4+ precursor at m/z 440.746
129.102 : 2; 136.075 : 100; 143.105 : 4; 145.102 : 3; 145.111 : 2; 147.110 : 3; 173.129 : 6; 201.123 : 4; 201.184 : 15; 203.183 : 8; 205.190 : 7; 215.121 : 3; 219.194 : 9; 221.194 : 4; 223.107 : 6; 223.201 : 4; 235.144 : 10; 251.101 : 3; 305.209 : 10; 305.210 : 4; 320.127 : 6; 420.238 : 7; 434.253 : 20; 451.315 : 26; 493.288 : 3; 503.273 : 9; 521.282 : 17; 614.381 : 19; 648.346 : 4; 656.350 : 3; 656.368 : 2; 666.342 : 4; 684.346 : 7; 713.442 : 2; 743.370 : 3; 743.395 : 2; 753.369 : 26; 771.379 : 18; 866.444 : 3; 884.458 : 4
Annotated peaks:
451.315 y1
614.381 y2
713.442 y3
434.253 b1
521.282 b2
684.346 b3
771.379 b4
884.458 b5
503.273 b2-H2O
666.342 b3-H2O
753.369 b4-H2O
866.444 b5-H2O
493.288 a2
656.350 a3
173.129 int SI-CO
201.123 int SI
223.107 int SY-CO
251.101 int SY
136.075 imm(Y)
305.210 cleaved tag
Peptide: (itraq8)-ESYSIYVYK(itraq8) [secure, 99%]
Mods: an iTRAQ 8-plex tag on the N-terminus and an iTRAQ 8-plex tag on K9
Molecular formula: C69[13C]14H126N16[15N]2O23
Monoisotopic mass: 1758.9654 Da
Share of listed intensity explained: 73%
Bonds covered: 8 of 8
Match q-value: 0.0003
Order taken from the database: none

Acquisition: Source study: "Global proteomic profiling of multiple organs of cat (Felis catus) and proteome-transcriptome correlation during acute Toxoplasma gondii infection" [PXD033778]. The origin of the sample is Felis catus. The sample was digested using trypsin. Acquired on TripleTOF 5600.